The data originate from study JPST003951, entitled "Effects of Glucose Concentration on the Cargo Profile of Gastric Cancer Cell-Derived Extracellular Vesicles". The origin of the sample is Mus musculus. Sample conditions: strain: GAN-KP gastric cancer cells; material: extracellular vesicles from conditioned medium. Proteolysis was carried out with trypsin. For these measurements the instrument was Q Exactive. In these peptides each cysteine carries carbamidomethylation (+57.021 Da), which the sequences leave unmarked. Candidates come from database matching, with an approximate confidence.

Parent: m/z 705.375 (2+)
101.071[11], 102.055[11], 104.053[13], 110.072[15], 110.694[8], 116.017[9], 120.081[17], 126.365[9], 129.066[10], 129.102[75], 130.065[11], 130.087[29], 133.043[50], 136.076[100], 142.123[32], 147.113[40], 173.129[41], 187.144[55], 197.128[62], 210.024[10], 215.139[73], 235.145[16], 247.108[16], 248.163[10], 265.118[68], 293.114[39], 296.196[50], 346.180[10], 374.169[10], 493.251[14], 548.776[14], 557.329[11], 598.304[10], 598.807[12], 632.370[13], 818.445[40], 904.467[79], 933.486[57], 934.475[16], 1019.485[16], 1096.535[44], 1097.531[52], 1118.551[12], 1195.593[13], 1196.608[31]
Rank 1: LTVYDWDRLTK - very high
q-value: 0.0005
Source protein: Myoferlin (Myof, Q69ZN7)
Neutral mass: 1408.735 Da
Order taken from the database: L1-T2, D7-L9
Annotated peaks: 129.102 -> y1-H2O | 130.087 -> y1-NH3 | 136.076 -> immonium Y | 147.113 -> y1 | 187.144 -> a2 | 197.128 -> b2-H2O | 215.139 -> b2 | 248.163 -> y2 | 296.196 -> b3-H2O | 548.776 -> y8++ | 598.304 -> y9++ | 598.807 -> y9++ iso1 | 632.370 -> y5 | 818.445 -> y6 | 933.486 -> y7 | 1096.535 -> y8 | 1097.531 -> y8 iso1 | 1195.593 -> y9